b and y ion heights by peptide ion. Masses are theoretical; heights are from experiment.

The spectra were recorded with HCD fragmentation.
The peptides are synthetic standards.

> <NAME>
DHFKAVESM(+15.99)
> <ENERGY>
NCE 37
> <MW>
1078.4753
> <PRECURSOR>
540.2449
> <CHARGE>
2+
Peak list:
(166.053 491) [y1]
(253.093 999) [b2]
(300.150 27) [b5(2+)]
(349.685 15) [b6(2+)]
(400.162 325) [b3]
(414.202 5) [y7(2+)]
(414.206 5) [b7(2+)]
(457.722 12) [b8(2+)]
(481.196 13) [y4]
(482.731 27) [y8(2+)]
(528.257 87) [b4]
(552.233 16) [y5]
(599.294 160) [b5]
(680.328 59) [y6]
(698.362 90) [b6]
(827.397 131) [y7]
(827.405 131) [b7]
(914.437 26) [b8]
$$$$

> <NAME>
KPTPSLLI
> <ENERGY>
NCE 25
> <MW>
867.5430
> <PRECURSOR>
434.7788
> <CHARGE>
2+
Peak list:
(132.102 454) [y1]
(226.155 54) [b2]
(245.186 278) [y2]
(312.689 15) [b6(2+)]
(327.203 30) [b3]
(369.231 38) [b7(2+)]
(511.287 55) [b5]
(542.355 27) [y5]
(624.372 999) [b6]
(643.403 17) [y6]
(737.456 810) [b7]
$$$$

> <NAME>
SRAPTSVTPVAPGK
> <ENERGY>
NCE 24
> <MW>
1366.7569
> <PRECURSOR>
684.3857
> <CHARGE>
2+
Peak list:
(147.113 41) [y1]
(204.134 29) [y2]
(244.140 29) [b2]
(301.187 999) [y3]
(315.178 16) [b3]
(372.224 177) [y4]
(400.717 24) [b8(2+)]
(449.243 19) [b9(2+)]
(498.777 35) [b10(2+)]
(513.278 8) [b5]
(527.301 8) [y11(2+)]
(534.296 50) [b11(2+)]
(562.819 6) [y12(2+)]
(568.345 128) [y6]
(582.822 22) [b12(2+)]
(600.310 11) [b6]
(611.333 7) [b13(2+)]
(669.393 67) [y7]
(699.378 60) [b7]
(768.461 5) [y8]
(800.426 188) [b8]
(996.547 142) [b10]
(1053.594 18) [y11]
(1067.584 734) [b11]
(1124.631 24) [y12]
(1221.659 23) [b13]
$$$$

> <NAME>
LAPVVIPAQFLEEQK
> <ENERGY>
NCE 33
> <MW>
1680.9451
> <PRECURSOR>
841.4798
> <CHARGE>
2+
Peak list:
(147.113 16) [y1]
(185.128 32) [b2]
(275.171 24) [y2]
(282.181 70) [b3]
(381.250 63) [b4]
(404.214 20) [y3]
(480.318 185) [b5]
(533.257 70) [y4]
(545.282 45) [y9(2+)]
(593.402 48) [b6]
(601.824 23) [y10(2+)]
(646.341 50) [y5]
(749.419 35) [y13(2+)]
(793.409 58) [y6]
(921.468 32) [y7]
(992.505 34) [y8]
(1089.557 999) [y9]
(1202.642 227) [y10]
(1301.710 145) [y11]
(1400.778 27) [y12]
(1497.831 21) [y13]
$$$$

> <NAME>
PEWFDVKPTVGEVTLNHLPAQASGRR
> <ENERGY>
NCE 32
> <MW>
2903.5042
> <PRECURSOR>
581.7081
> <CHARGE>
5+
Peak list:
(130.085 19) [y3(3+)]
(175.119 106) [y1]
(227.103 518) [b2]
(273.659 11) [y5(2+)]
(337.688 10) [y6(2+)]
(364.872 116) [y10(3+)]
(373.207 17) [y7(2+)]
(388.242 11) [y3]
(402.887 93) [y11(3+)]
(413.182 195) [b3]
(421.733 999) [y8(2+)]
(440.581 69) [y12(3+)]
(474.264 132) [y13(3+)]
(475.274 39) [y4]
(478.275 365) [y9(2+)]
(500.250 29) [b8(2+)]
(507.287 104) [y14(3+)]
(546.311 38) [y5]
(546.805 295) [y10(2+)]
(550.301 27) [y15(3+)]
(560.250 74) [b4]
(569.308 244) [y16(3+)]
(602.331 159) [y17(3+)]
(603.826 434) [y11(2+)]
(636.013 46) [y18(3+)]
(650.663 46) [b17(3+)]
(660.368 212) [y12(2+)]
(668.364 531) [y19(3+)]
(675.277 357) [b5]
(688.358 22) [b18(3+)]
(693.340 60) [b12(2+)]
(710.892 332) [y13(2+)]
(711.063 64) [y20(3+)]
(742.875 20) [b13(2+)]
(745.406 16) [y7]
(760.426 207) [y14(2+)]
(774.346 120) [b6]
(782.428 38) [y22(3+)]
(793.398 32) [b14(2+)]
(824.948 78) [y15(2+)]
(831.450 73) [y23(3+)]
(842.459 69) [y8]
(853.458 401) [y16(2+)]
(902.441 44) [b7]
(902.992 176) [y17(2+)]
(953.516 141) [y18(2+)]
(1002.043 120) [y19(2+)]
$$$$

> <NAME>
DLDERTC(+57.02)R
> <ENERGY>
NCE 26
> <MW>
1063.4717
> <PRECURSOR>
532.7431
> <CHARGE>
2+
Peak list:
(175.119 25) [y1]
(229.118 10) [b2]
(296.653 35) [y4(2+)]
(335.150 7) [y2]
(361.174 999) [y5(2+)]
(418.688 363) [y6(2+)]
(475.230 593) [y7(2+)]
$$$$

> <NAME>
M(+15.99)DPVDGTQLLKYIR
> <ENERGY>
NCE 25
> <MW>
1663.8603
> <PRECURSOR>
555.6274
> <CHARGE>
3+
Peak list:
(175.119 13) [y1]
(263.070 314) [b2]
(288.203 6) [y2]
(290.184 2) [y4(2+)]
(346.726 4) [y5(2+)]
(360.122 11) [b3]
(403.268 3) [y6(2+)]
(451.266 21) [y3]
(459.191 9) [b4]
(467.298 6) [y7(2+)]
(517.821 6) [y8(2+)]
(546.332 94) [y9(2+)]
(574.218 10) [b5]
(579.361 24) [y4]
(603.846 175) [y10(2+)]
(653.380 84) [y11(2+)]
(692.445 19) [y5]
(701.906 999) [y12(2+)]
(732.287 1) [b7]
(759.420 71) [y13(2+)]
(805.529 11) [y6]
(860.345 3) [b8]
(933.588 7) [y7]
(973.430 1) [b9]
(1091.657 6) [y9]
(1206.684 8) [y10]
(1305.753 1) [y11]
$$$$